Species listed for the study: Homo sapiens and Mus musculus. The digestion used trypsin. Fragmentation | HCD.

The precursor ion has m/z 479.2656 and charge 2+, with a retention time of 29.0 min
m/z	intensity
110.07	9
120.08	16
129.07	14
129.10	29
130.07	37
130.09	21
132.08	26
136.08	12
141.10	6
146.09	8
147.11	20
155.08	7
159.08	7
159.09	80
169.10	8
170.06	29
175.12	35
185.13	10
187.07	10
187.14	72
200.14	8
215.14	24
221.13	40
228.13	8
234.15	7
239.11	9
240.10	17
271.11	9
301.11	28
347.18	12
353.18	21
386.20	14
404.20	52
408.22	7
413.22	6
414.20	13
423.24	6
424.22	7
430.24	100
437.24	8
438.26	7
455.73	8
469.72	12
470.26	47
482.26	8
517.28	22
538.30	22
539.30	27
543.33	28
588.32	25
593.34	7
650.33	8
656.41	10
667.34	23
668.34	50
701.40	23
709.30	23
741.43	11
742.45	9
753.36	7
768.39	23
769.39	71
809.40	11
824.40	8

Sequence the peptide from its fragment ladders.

Neutral mass 956.517 Da (precursor m/z 479.2656, 2+).

Reading the y ions from the C-terminus, with water plus a proton (19.018) as the start:
y1 147.11: +128.09 = K
y3 347.18: +200.07 = a gap that may be A + E (this step gives no order)
y4 404.20: +57.02 = G
y5 517.28: +113.08 = L/I
y6 588.32: +71.04 = A
y7 701.40: +113.08 = L/I
From the last y ion up to MH+: 256.12 = a mass that would fit Q + Q

Sequence with mass gaps: <gap 256.12>LALG<gap 200.07>K. L = Leu or Ile.

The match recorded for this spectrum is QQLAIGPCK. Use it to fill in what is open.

Gap 256.12 -> QQ (256.117)
Gap 200.07 -> PC (200.062)
Calculated mass 956.511 Da; observed 956.517 Da.

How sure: 90%
Peak labels: 129.10 is y_1-H2O | 130.09 is y_1-NH3 | 147.11 is y_1 | 239.11 is b_2-H2O | 240.10 is b_2-NH3 | 347.18 is y_3 | 353.18 is b_3-NH3 | 404.20 is y_4 | 423.24 is b_4-H2O | 424.22 is b_4-NH3 | 470.26 is precursor-H2O++ | 517.28 is y_5 | 588.32 is y_6 | 593.34 is b_6-H2O | 701.40 is y_7